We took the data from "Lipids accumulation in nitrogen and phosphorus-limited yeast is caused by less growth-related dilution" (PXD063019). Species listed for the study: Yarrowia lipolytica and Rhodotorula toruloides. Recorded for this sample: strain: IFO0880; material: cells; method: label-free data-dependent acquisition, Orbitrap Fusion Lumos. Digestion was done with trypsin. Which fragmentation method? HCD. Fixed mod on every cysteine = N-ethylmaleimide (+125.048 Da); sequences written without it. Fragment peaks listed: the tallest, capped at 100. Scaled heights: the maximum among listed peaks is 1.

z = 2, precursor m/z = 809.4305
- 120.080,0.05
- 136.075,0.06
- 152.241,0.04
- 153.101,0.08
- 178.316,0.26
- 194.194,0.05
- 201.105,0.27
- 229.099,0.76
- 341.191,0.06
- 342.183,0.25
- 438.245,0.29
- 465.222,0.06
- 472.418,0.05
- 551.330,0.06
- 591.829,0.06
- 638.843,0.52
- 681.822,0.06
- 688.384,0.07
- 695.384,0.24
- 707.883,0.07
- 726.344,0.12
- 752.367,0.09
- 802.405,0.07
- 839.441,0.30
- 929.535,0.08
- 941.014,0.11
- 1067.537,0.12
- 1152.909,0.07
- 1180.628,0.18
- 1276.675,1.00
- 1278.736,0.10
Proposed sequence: PMIPSYIQHIPHGK
Reliability: 99%
Close rivals: none found
Modified residues: none
Theoretical neutral mass: 1616.8497 Da
Mass error: -2.0 ppm
Explained intensity: 72%
Cleavages seen: 8 of 13
Measured neutral mass: 1616.846 Da
Specificity: one end was not made by the enzyme
Order not fixed by the main ion series: P1-M2, P4-Y6, H12-K14
Fragment matches: y3 = 341.191, y4 = 438.245, y5 = 551.330, y6 = 688.384, y8 = 929.535, y11 = 1276.675, y11++ = 638.843, y12++ = 695.384, b2 = 229.099, b3 = 342.183, b7 = 802.405, b9 = 1067.537, b10 = 1180.628, a2 = 201.105, immonium Y = 136.075